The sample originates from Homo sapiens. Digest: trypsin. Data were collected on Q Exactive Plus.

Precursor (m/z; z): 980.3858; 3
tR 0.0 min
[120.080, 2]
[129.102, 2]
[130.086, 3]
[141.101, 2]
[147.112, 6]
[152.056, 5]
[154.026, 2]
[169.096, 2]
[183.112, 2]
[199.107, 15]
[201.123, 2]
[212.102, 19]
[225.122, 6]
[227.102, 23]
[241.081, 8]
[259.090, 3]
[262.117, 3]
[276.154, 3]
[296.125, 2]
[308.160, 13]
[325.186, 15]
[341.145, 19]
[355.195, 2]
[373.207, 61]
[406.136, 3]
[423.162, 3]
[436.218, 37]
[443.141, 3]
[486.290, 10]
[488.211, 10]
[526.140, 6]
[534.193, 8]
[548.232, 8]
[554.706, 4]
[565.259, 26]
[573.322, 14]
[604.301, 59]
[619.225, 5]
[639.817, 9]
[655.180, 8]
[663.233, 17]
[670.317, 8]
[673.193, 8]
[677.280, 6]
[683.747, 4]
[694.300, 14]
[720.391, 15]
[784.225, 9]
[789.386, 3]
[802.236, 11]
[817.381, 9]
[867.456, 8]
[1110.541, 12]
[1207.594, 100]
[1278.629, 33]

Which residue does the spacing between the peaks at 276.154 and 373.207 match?
The residue matching the gap of 97.053 is proline (P), residue mass 97.053.

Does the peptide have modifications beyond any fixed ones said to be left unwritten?
Yes, list cyclisation to pyroglutamate on the N-terminus, phosphorylation on T3 and phosphorylation on S9.

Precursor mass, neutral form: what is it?
Taking the proton mass 1.00728 off the m/z and then multiplying by 3 gives 2938.136 Da.

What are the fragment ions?
147.112 [y1]; 276.154 [y2]; 373.207 [y3]; 486.290 [y4]; 573.322 [y5]; 720.391 [y6]; 867.456 [y7]; 1110.541 [y9]; 1207.594 [y10]; 604.301 [y10^2]; 1278.629 [y11]; 639.817 [y11^2]; 225.122 [b2]; 406.136 [b3]; 534.193 [b4]; 663.233 [b5]; 129.102 [y1-H2O]; 130.086 [y1-NH3]; 355.195 [y3-H2O]; 308.160 [b3-H3PO4]; 436.218 [b4-H3PO4]; 565.259 [b5-H3PO4]; 694.300 [b6-H3PO4]; 141.101 [internal-AP-CO]; 169.096 [internal-AP]; 183.112 [internal-SL-H2O]; 199.107 [internal-PE-CO]; 201.123 [internal-SL]; 227.102 [internal-PE]; 241.081 [internal-EE-H2O]; 259.090 [internal-EE]; 262.117 [internal-NF]; 341.145 [internal-PEN]; 423.162 [internal-IT[Phospho]Q]; 488.211 [internal-PENF]; 120.080 [Imm-F]

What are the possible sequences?
[Gln->pyro-Glu]-QIT[Phospho]QEEDDS[Phospho]DEEVAPENFFSLPEK (99%)

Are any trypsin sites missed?
No, none.

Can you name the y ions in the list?
y1, y2, y3, y4, y5, y6, y7, y9, y10 and y11.

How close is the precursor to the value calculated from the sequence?
Theoretical m/z = 980.3859, thus error = -0.1 ppm.

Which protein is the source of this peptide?
Proline-rich protein PRCC (PRCC, Q92733), residues 259 to 282.